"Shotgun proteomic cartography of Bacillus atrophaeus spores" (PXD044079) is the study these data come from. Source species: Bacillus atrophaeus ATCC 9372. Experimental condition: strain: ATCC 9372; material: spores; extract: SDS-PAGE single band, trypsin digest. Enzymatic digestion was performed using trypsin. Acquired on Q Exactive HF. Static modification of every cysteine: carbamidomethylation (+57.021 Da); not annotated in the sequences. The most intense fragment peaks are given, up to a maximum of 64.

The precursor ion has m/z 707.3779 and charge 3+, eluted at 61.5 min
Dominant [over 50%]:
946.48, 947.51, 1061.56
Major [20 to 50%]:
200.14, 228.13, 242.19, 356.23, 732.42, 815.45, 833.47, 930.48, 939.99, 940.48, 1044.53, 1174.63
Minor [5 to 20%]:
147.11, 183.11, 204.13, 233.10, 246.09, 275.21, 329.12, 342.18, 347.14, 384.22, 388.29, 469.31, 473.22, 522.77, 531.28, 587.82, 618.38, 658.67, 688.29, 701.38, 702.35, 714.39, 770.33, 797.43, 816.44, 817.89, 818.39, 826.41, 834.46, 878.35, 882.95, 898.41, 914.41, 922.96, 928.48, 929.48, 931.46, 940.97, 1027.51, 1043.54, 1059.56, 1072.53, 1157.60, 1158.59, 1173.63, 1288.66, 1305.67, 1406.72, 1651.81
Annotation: y1 147.11, internal-NI-CO 200.14, internal-NI 228.13, internal-MT 233.10, b2 242.19, internal-NM 246.09, y2 275.21, internal-NMT-H2O 329.12, internal-NIN 342.18, internal-NMT 347.14, b3 356.23, y3 388.29, b4 469.31, internal-NINM 473.22, y9-NH3^2+ 522.77, y9^2+ 531.28, y10^2+ 587.82, y5 618.38, parent-H2O^3+ 701.38, b6 714.39, y6 732.42, b7-H2O 797.43, b7 815.45, y7-NH3 816.44, y14-NH3^2+ 817.89, y14-NH3^2+ isotope 818.39, y14^2+ 826.41, y7 833.47, y15^2+ 882.95, b8-H2O 928.48, y8-NH3 930.48, y16-NH3^2+ 931.46, y16^2+ 939.99, b8 946.48, y8 947.51, y9-H2O 1043.54, y9-NH3 1044.53, b9 1059.56, y9 1061.56, y10-NH3 1157.60, b10 1173.63, y10 1174.63, y11-NH3 1288.66, y11 1305.67, y12 1406.72, y14 1651.81
Possible identities:
- LKNINMTMINNTNTELKK	99%
Modified residues: none; Formula: C89H158N26O29S2; Calculated mass: 2119.1129 Da; Precursor error: -0.5 ppm; Explained intensity: 83%; Bonds covered: 14 of 17; Protein match: Oligopeptide ABC transporter (Binding lipoprotein) (BATR1942_03350, A0ABM5LUU7); Location: 245-262; Taxon: Bacillus atrophaeus